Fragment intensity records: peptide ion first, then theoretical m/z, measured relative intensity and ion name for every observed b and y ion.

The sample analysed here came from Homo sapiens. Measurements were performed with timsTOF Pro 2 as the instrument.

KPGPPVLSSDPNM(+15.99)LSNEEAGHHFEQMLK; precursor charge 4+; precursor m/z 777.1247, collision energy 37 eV
ion 489.77: 99 [b10(2+)]
ion 538.29: 69 [b11(2+)]
ion 595.31: 24 [b12(2+)]
ion 668.83: 52 [b13(2+)]
ion 689.43: 47 [b7]
ion 728.34: 100 [y12(2+)]
ion 785.36: 78 [y13(2+)]
ion 795.41: 71 [y6]
ion 828.88: 69 [y14(2+)]
ion 885.42: 57 [y15(2+)]
ion 890.43: 83 [b17(2+)]
ion 932.47: 37 [y7]
ion 978.53: 10 [b10]
ion 1064.48: 80 [y18(2+)]
ion 1189.62: 49 [b12]
ion 1363.63: 7 [y24(2+)]

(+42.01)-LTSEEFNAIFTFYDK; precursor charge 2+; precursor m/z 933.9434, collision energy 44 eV
ion 602.27: 100 [b5]
ion 820.39: 79 [y6]
ion 933.47: 71 [y7]
ion 934.42: 79 [b8]
ion 1265.62: 34 [y10]

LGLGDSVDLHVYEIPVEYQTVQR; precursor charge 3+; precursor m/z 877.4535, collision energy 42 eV
ion 284.20: 26 [b3]
ion 341.22: 22 [b4]
ion 456.25: 16 [b5]
ion 462.23: 25 [y7(2+)]
ion 503.29: 26 [y4]
ion 543.28: 46 [b6]
ion 553.80: 33 [b11(2+)]
ion 560.29: 94 [y9(2+)]
ion 631.35: 20 [y5]
ion 642.35: 27 [b7]
ion 699.85: 87 [b13(2+)]
ion 756.39: 39 [b14(2+)]
ion 757.37: 42 [b8]
ion 794.42: 42 [y6]
ion 854.45: 30 [b16(2+)]
ion 880.95: 34 [y14(2+)]
ion 923.46: 53 [y7]
ion 937.49: 30 [y15(2+)]
ion 995.01: 9 [y16(2+)]
ion 1007.52: 14 [b10]
ion 1022.53: 16 [y8]
ion 1088.06: 25 [y18(2+)]
ion 1106.58: 36 [b11]
ion 1119.58: 100 [y9]
ion 1145.57: 22 [y19(2+)]
ion 1174.08: 29 [y20(2+)]
ion 1228.62: 13 [b22(2+)]
ion 1230.62: 33 [y21(2+)]
ion 1232.66: 28 [y10]
ion 1259.13: 24 [y22(2+)]
ion 1361.71: 27 [y11]
ion 1398.69: 20 [b13]
ion 1511.77: 7 [b14]
ion 1623.84: 16 [y13]

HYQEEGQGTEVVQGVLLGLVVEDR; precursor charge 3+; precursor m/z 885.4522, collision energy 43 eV
ion 290.15: 12 [y2]
ion 419.19: 27 [y3]
ion 507.30: 19 [y9(2+)]
ion 515.71: 18 [b9(2+)]
ion 518.26: 17 [y4]
ion 558.23: 16 [b4]
ion 580.24: 37 [b10(2+)]
ion 617.33: 34 [y5]
ion 629.77: 36 [b11(2+)]
ion 649.38: 16 [y12(2+)]
ion 679.30: 50 [b12(2+)]
ion 687.27: 5 [b5]
ion 698.91: 19 [y13(2+)]
ion 730.41: 19 [y6]
ion 743.33: 26 [b13(2+)]
ion 744.29: 16 [b6]
ion 771.84: 30 [b14(2+)]
ion 787.43: 100 [y7]
ion 821.38: 18 [b15(2+)]
ion 872.35: 15 [b7]
ion 877.92: 26 [b16(2+)]
ion 900.51: 15 [y8]
ion 929.37: 9 [b8]
ion 934.46: 13 [b17(2+)]
ion 1013.60: 28 [y9]
ion 1030.42: 17 [b9]
ion 1112.67: 32 [y10]
ion 1159.47: 8 [b10]
ion 1169.69: 19 [y11]
ion 1258.53: 25 [b11]
ion 1297.75: 11 [y12]
ion 1357.60: 13 [b12]
ion 1396.82: 10 [y13]
ion 1485.66: 8 [b13]

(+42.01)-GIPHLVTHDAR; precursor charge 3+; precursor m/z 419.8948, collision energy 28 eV
ion 300.15: 38 [y5(2+)]
ion 349.68: 49 [y6(2+)]
ion 361.18: 38 [y3]
ion 474.75: 100 [y8(2+)]
ion 498.24: 48 [y4]
ion 523.28: 45 [y9(2+)]
ion 599.29: 34 [y5]
ion 698.36: 24 [y6]
ion 811.44: 25 [y7]
ion 948.50: 20 [y8]

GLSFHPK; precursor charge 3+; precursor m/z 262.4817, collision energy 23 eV
ion 244.17: 100 [y2]
ion 258.14: 8 [b3]
ion 381.22: 49 [y3]
ion 528.29: 29 [y4]
ion 615.32: 54 [y5]

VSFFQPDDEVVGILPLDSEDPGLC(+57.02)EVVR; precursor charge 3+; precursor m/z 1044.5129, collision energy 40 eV
ion 465.25: 100 [y8(2+)]
ion 481.24: 33 [b4]
ion 609.30: 9 [b5]
ion 662.33: 85 [y5]
ion 688.31: 58 [y12(2+)]
ion 793.38: 96 [y14(2+)]
ion 849.92: 73 [y15(2+)]
ion 929.49: 30 [y8]
ion 1044.51: 79 [y9]
ion 1098.56: 60 [y20(2+)]
ion 1164.52: 41 [b10]
ion 1546.78: 8 [b14]
ion 1585.75: 19 [y14]

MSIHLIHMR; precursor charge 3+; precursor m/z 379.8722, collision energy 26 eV
ion 306.16: 34 [y2]
ion 403.73: 31 [y6(2+)]
ion 443.22: 41 [y3]
ion 460.27: 8 [y7(2+)]
ion 469.22: 18 [b4]
ion 503.78: 44 [y8(2+)]
ion 556.30: 42 [y4]
ion 582.31: 14 [b5]
ion 669.39: 100 [y5]
ion 695.39: 11 [b6]
ion 806.45: 59 [y6]
ion 832.45: 7 [b7]

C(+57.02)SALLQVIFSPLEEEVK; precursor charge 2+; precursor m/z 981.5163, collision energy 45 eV
ion 375.22: 61 [y3]
ion 432.19: 8 [b4]
ion 545.28: 58 [b5]
ion 673.33: 48 [b6]
ion 772.40: 100 [b7]
ion 843.45: 81 [y7]
ion 885.49: 41 [b8]
ion 930.48: 43 [y8]
ion 1032.55: 35 [b9]
ion 1077.55: 69 [y9]
ion 1190.63: 16 [y10]
ion 1289.70: 31 [y11]
ion 1417.76: 36 [y12]
ion 1643.93: 59 [y14]